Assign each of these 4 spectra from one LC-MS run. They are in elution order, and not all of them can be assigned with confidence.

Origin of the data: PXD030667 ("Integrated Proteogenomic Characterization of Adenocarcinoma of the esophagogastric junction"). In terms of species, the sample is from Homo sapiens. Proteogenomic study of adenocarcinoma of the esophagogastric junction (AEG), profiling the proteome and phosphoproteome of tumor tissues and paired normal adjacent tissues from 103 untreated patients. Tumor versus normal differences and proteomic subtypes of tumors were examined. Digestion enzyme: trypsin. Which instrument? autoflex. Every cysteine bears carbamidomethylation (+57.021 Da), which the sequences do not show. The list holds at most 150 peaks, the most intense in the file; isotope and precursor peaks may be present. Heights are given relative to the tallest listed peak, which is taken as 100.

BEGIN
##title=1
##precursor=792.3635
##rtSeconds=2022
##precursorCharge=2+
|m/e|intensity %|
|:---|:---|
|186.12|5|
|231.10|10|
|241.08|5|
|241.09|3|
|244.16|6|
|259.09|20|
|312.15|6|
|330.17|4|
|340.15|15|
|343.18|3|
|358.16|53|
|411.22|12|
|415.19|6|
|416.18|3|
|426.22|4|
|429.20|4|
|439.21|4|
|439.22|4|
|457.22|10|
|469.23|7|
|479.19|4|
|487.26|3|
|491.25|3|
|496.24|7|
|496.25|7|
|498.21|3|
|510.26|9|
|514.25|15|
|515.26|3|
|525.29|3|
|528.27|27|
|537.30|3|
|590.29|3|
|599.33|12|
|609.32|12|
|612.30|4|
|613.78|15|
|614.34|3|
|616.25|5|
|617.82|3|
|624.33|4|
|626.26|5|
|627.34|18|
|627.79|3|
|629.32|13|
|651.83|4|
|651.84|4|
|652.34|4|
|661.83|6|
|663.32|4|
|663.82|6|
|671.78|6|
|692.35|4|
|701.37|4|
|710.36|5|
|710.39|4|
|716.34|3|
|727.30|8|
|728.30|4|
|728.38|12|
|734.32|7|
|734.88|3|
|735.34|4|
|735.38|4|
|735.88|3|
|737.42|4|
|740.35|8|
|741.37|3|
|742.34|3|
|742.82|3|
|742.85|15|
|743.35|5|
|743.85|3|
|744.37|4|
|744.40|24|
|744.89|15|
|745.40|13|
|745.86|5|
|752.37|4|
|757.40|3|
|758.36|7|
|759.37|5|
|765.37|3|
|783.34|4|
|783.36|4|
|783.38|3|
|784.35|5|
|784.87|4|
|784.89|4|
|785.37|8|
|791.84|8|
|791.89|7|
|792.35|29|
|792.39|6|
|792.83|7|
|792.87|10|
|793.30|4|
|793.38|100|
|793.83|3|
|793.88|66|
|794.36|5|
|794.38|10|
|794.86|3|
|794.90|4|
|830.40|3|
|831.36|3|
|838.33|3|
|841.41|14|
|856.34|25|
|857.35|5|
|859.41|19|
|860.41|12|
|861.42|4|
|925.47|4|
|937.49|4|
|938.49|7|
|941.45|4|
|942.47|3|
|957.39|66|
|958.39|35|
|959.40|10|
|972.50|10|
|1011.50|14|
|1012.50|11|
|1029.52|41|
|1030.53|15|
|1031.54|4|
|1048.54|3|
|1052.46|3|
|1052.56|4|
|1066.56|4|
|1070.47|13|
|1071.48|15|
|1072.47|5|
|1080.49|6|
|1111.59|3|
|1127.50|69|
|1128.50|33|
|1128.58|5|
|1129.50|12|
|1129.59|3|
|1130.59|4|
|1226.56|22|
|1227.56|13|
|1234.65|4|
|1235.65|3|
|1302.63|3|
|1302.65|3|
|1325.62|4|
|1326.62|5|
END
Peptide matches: {"EEVVGLTETSS(+79.97)QPK": "55%", "EEVVGLTETS(+79.97)SQPK": "40%"}
Protein match: B-lymphocyte antigen CD20 (MS4A1, P11836)
Species: Homo sapiens
Assignments under the best match: 1127.50 [y(10)]; 957.39 [y(8)]; 358.16 [b(3)]; 1029.52 [y(10)-H3PO4]; 958.39 [y(8) isotope]; 1128.50 [y(10) isotope]; 528.27 [y(5)-H3PO4]; 856.34 [y(7)]; 1226.56 [y(11)]; 259.09 [b(2)]; 859.41 [y(8)-H3PO4]; 627.34 [b(6)]; 340.15 [b(3)-H2O]; 514.25 [b(5)]; 613.78 [y(11)++]; 1071.48 [y(9) isotope]; 1030.53 [y(10)-H3PO4 isotope]; 629.32 [y(6)-H3PO4]; 1227.56 [y(11) isotope]; 1070.47 [y(9)]; 609.32 [b(6)-H2O]; 599.33 [a(6)]; 1129.50 [y(10) 2nd isotope]; 728.38 [b(7)]; 860.41 [y(8)-H3PO4 isotope]; 457.22 [b(4)]; 959.40 [y(8) 2nd isotope]; 972.50 [y(9)-H3PO4]; 231.10 [a(2)]; 727.30 [y(6)]; 758.36 [y(7)-H3PO4]; 496.24 [b(5)-H2O]; 244.16 [y(2)]; 663.82 [y(12)++ isotope]; 241.08 [b(2)-H2O]; 1128.58 [y(11)-H3PO4]; 1326.62 [y(12) isotope]; 626.26 [y(5)]; 710.36 [b(7)-H2O]; 857.35 [y(7) isotope]; 330.17 [a(3)]; 861.42 [y(8)-H3PO4 2nd isotope]; 663.32 [y(12)++]; 439.22 [b(4)-H2O]; 783.36 [p-H2O++]; 1325.62 [y(12)]; 1130.59 [y(11)-H3PO4 2nd isotope]; 479.19 [y(8)++]; 1031.54 [y(10)-H3PO4 2nd isotope]; 1052.46 [y(9)-H2O]; 515.26 [y(10)-H3PO4++]; 1129.59 [y(11)-H3PO4 isotope]; 838.33 [y(7)-H2O]

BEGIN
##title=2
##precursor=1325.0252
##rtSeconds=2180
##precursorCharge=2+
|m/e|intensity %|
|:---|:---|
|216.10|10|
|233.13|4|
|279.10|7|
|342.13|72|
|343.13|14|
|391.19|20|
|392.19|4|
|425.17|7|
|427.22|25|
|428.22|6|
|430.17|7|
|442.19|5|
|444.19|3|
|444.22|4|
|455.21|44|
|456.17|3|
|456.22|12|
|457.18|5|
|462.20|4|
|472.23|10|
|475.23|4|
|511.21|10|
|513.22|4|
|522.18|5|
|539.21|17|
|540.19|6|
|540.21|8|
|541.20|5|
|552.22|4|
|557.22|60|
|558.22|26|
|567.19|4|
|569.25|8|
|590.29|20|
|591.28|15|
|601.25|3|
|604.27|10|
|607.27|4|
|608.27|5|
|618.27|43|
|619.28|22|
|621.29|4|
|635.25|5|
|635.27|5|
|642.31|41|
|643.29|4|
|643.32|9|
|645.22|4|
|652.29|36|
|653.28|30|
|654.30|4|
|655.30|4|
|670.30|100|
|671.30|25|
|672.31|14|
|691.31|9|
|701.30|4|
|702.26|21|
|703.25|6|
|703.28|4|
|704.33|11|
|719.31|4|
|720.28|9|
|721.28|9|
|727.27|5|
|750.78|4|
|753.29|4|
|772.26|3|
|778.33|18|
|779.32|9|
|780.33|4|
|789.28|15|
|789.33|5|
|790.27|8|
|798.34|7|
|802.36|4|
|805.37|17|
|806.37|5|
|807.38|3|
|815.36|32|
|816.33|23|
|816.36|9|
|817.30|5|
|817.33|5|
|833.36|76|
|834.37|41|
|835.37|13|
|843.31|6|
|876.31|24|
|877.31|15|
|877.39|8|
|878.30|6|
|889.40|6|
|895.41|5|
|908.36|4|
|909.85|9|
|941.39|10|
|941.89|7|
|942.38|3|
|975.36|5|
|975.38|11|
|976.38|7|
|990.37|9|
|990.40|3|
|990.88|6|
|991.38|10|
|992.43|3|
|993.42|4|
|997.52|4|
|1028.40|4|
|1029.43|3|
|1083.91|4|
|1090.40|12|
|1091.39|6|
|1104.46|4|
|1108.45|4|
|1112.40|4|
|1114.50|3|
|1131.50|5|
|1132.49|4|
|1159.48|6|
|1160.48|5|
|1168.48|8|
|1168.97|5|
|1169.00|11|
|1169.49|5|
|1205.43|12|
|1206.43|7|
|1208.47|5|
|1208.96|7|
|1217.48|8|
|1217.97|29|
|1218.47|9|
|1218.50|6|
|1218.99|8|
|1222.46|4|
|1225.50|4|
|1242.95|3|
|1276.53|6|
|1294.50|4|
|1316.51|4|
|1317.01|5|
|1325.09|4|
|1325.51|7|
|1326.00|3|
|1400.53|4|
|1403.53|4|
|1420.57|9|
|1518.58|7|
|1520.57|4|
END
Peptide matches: {"TNPEDIYPSNPTDDDVSSGSS(+79.97)SER": "50%", "TNPEDIYPSNPTDDDVSSGS(+79.97)SSER": "45%"}
Protein match: CD44 antigen (CD44, P16070)
Species: Homo sapiens
Assignments under the best match: 670.30 [b(6)]; 833.36 [b(7)]; 342.13 [int. PED]; 557.22 [b(5)]; 455.21 [int. PEDI]; 618.27 [int. PEDIY]; 834.37 [b(7) isotope]; 642.31 [a(6)]; 652.29 [b(6)-H2O]; 815.36 [b(7)-H2O]; 653.28 [b(6)-NH3]; 558.22 [b(5) isotope]; 671.30 [b(6) isotope]; 876.31 [y(8)]; 816.33 [b(7)-NH3]; 619.28 [int. PEDIY isotope]; 702.26 [y(6)]; 391.19 [y(3)]; 778.33 [y(8)-H3PO4]; 805.37 [a(7)]; 539.21 [b(5)-H2O]; 877.31 [y(8) isotope]; 789.28 [y(7)]; 343.13 [int. PED isotope]; 672.31 [b(6) 2nd isotope]; 835.37 [b(7) 2nd isotope]; 1090.40 [y(10)]; 456.22 [int. PEDI isotope]; 1205.43 [y(11)]; 975.38 [y(9)]; 941.39 [y(18)-H3PO4++]; 604.27 [y(6)-H3PO4]; 216.10 [b(2)]; 991.38 [y(18)++ 2nd isotope]; 779.32 [y(8)-H3PO4 isotope]; 643.32 [a(6) isotope]; 691.31 [y(7)-H3PO4]; 816.36 [b(7)-H2O isotope]; 1420.57 [y(14)-H3PO4]; 990.37 [y(18)++]; 877.39 [y(9)-H3PO4]; 1217.48 [y(22)++]; 540.21 [b(5)-H2O isotope]; 1168.48 [y(22)-H3PO4++]; 976.38 [y(9) isotope]; 941.89 [y(18)-H3PO4++ isotope]; 1206.43 [y(11) isotope]; 1208.96 [y(22)-H2O++ isotope]; 425.17 [b(4)-NH3]; 1518.58 [y(14)]; 990.88 [y(18)++ isotope]; 540.19 [b(5)-NH3]; 1131.50 [b(10)]; 1317.01 [p-NH3++ isotope]; 1168.97 [y(22)-H3PO4++ isotope]; 442.19 [b(4)]; 1208.47 [y(22)-H2O++]; 806.37 [a(7) isotope]; 817.33 [b(7)-NH3 isotope]; 780.33 [y(8)-H3PO4 2nd isotope]; 1222.46 [y(12)-H3PO4]; 993.42 [y(10)-H3PO4 isotope]; 750.78 [y(14)-H2O++]; 1316.51 [p-NH3++]; 645.22 [y(5)]; 1225.50 [y(23)-H3PO4++]; 462.20 [int. YPSN]; 456.17 [int. NPED]; 942.38 [y(18)-H3PO4++ 2nd isotope]; 772.26 [y(7)-NH3]; 992.43 [y(10)-H3PO4]

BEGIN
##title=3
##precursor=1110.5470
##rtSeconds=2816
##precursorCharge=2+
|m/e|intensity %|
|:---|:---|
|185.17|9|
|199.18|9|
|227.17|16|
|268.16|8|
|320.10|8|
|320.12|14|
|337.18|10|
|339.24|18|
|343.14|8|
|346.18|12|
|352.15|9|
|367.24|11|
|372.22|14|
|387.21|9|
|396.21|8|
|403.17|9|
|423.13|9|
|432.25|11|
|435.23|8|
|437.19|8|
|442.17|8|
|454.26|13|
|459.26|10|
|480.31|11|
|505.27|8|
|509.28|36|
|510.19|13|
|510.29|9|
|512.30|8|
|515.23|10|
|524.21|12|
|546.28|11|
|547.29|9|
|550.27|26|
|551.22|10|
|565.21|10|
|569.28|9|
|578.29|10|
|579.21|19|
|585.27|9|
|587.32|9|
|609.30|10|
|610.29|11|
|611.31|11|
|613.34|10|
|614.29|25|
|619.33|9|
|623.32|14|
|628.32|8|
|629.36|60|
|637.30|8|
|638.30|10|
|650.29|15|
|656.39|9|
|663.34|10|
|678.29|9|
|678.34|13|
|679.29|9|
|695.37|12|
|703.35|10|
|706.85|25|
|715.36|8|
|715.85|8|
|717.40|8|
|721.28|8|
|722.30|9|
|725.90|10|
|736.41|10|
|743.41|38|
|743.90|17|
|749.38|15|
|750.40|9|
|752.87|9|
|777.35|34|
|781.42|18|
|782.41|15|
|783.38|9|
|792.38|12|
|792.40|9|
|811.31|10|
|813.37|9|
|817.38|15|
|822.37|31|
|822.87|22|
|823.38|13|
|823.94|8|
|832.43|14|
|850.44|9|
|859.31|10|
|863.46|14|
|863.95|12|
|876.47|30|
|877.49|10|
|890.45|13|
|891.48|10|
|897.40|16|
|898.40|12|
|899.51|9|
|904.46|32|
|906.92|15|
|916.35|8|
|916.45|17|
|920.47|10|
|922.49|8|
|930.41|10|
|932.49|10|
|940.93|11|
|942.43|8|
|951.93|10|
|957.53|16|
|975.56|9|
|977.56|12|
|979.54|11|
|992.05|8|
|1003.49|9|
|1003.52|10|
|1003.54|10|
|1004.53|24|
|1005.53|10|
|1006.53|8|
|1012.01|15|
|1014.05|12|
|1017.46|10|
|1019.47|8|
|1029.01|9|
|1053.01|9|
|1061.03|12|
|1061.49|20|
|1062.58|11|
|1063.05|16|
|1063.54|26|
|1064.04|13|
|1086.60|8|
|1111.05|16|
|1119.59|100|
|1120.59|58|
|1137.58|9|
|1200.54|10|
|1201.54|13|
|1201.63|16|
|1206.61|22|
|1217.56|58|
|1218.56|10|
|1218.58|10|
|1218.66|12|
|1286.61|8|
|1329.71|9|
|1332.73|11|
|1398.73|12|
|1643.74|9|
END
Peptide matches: {"IIYCSPGLVPTANLNHS(+79.97)VGK": "99%"}
Backbone bonds with an ion: 7 of 19
Protein match: GATOR2 complex protein WDR24 (WDR24, Q96S15)
Species: Homo sapiens
Assignments: 1119.59 [y(11)-H3PO4]; 1217.56 [y(11)]; 1120.59 [y(11)-H3PO4 isotope]; 743.41 [y(15)-H3PO4++]; 509.28 [y(5)-H3PO4]; 904.46 [b(8)]; 550.27 [b(4)]; 706.85 [y(13)-NH3++]; 743.90 [y(15)-H3PO4++ isotope]; 1201.63 [b(11)]; 227.17 [b(2)]; 906.92 [y(17)-H2O++]; 372.22 [y(4)-H3PO4]; 623.32 [y(6)-H3PO4]; 1201.54 [y(11)-NH3 isotope]; 1218.66 [y(12)-H3PO4]; 611.31 [int. PTANLN]; 609.30 [a(5)]; 736.41 [y(7)-H3PO4]; 1200.54 [y(11)-NH3]; 1218.56 [y(11) isotope]; 1003.52 [b(9)]; 930.41 [y(8)-H2O]; 792.40 [y(15)++]; 510.29 [y(5)-H3PO4 isotope]; 783.38 [y(15)-H2O++]; 199.18 [a(2)]; 850.44 [y(8)-H3PO4]; 637.30 [b(5)]; 1019.47 [y(9)]; 268.16 [int. PGL]; 715.36 [y(13)++]

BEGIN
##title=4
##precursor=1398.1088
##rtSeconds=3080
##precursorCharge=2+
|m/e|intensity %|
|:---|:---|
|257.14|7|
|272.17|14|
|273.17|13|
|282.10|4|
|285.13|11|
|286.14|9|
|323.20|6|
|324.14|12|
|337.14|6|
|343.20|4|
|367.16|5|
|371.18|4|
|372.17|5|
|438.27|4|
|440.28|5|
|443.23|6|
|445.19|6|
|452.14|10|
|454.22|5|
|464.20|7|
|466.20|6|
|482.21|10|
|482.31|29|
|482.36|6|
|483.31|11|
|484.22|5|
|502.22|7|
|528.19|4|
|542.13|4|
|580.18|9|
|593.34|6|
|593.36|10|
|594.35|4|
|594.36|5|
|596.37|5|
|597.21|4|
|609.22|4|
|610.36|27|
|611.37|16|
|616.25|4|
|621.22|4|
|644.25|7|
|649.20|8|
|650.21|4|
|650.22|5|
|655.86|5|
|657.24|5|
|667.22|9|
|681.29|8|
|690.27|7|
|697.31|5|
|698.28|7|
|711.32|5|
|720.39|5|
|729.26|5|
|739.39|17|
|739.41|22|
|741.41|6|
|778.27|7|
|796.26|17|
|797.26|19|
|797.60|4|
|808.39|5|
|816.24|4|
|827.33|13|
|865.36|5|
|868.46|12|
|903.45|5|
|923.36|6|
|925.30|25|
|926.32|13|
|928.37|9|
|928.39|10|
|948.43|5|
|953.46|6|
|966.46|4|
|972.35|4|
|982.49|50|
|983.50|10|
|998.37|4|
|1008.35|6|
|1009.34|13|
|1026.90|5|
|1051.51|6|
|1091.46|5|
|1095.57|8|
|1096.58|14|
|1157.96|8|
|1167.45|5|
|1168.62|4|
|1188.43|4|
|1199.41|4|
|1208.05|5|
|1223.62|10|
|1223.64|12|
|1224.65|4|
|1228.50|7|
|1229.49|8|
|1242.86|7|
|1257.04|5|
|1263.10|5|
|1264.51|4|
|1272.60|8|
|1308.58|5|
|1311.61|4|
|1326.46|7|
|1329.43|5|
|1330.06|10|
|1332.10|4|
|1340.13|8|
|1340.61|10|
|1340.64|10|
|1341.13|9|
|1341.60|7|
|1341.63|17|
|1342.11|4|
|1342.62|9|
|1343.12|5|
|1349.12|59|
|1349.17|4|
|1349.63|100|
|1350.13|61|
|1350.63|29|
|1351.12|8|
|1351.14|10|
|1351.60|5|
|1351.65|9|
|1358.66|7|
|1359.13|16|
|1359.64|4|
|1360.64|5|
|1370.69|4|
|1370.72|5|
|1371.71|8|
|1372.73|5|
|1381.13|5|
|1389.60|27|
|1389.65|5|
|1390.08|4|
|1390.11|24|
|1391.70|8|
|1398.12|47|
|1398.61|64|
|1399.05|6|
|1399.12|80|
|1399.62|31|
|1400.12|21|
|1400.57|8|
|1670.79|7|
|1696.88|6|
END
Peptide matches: {"HFS(+79.97)QSEETGNEVFGALNEEQPLPR": "80%", "HFSQS(+79.97)EETGNEVFGALNEEQPLPR": "20%"}
Protein match: Ral GTPase-activating protein subunit alpha-1 (RALGAPA1, Q6GYQ0)
Species: Homo sapiens
Assignments under the best match: 1349.63 [p-H3PO4++ isotope]; 1350.13 [p-H3PO4++ 2nd isotope]; 1349.12 [p-H3PO4++]; 982.49 [y(8)]; 482.31 [y(4)]; 1350.63 [p-H3PO4++ 3rd isotope]; 1389.60 [p-NH3++]; 610.36 [y(5)]; 925.30 [b(7)]; 1390.11 [p-NH3++ isotope]; 739.41 [y(6)]; 796.26 [b(6)]; 611.37 [y(5) isotope]; 272.17 [y(2)]; 827.33 [b(7)-H3PO4]; 1009.34 [b(8)-NH3]; 868.46 [y(7)]; 1223.64 [y(11)]; 483.31 [y(4) isotope]; 285.13 [b(2)]; 482.21 [b(4)-H3PO4]; 983.50 [y(8) isotope]; 452.14 [b(3)]; 667.22 [b(5)]; 580.18 [b(4)]; 928.37 [b(8)-H3PO4]; 1095.57 [y(9)]; 649.20 [b(5)-H2O]; 778.27 [b(6)-H2O]; 257.14 [a(2)]; 1326.46 [b(11)]; 698.28 [b(6)-H3PO4]; 1228.50 [b(11)-H3PO4]; 1008.35 [b(8)-H2O]; 593.34 [y(5)-NH3]; 1370.72 [y(12)]; 1224.65 [y(11) isotope]; 594.35 [y(5)-NH3 isotope]; 650.21 [b(5)-H2O isotope]